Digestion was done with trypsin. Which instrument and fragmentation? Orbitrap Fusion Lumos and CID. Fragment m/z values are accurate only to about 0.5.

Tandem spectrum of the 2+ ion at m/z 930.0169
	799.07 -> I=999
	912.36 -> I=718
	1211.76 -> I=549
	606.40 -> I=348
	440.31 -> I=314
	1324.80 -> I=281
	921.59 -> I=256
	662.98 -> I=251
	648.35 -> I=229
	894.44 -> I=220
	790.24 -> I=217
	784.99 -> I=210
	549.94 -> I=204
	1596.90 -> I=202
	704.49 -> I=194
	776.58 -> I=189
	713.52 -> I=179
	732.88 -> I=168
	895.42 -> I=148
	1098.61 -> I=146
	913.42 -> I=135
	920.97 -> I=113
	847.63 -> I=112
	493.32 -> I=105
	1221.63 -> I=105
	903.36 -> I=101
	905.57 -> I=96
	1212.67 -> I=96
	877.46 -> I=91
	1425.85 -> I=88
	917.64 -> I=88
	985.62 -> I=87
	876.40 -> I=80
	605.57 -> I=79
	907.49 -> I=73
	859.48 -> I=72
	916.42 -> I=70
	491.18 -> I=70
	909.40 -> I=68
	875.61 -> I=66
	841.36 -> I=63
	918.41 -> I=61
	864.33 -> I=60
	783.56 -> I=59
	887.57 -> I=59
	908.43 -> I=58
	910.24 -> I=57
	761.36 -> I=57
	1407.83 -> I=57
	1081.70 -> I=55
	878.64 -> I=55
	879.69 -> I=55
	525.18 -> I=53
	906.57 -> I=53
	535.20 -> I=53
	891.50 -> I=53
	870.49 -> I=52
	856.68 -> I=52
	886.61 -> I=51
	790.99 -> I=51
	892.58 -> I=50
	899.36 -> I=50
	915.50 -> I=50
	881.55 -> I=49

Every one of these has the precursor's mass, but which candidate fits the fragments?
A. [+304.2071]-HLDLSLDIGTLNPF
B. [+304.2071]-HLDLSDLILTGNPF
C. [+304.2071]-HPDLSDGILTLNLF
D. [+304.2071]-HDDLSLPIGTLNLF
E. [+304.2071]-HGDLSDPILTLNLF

B, i.e. [+304.2071]-HLDLSDLILTGNPF. Matched b and y ion counts: 12 for A, 17 for B, 2 for C, 4 for D and 2 for E.

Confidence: 99%
Fragment ions:
m/z 535.20: y5
m/z 648.35: y6
m/z 761.36: y7
m/z 783.56: b4
m/z 870.49: b5
m/z 985.62: b6
m/z 1098.61: b7
m/z 549.94: b7 2+
m/z 1211.76: b8
m/z 606.40: b8 2+
m/z 1324.80: b9
m/z 662.98: b9 2+
m/z 1425.85: b10
m/z 713.52: b10 2+
m/z 1596.90: b12
m/z 799.07: b12 2+
m/z 847.63: b13 2+
m/z 1407.83: b10-H2O
m/z 920.97: precursor-H2O 2+
m/z 1212.67: b8 iso1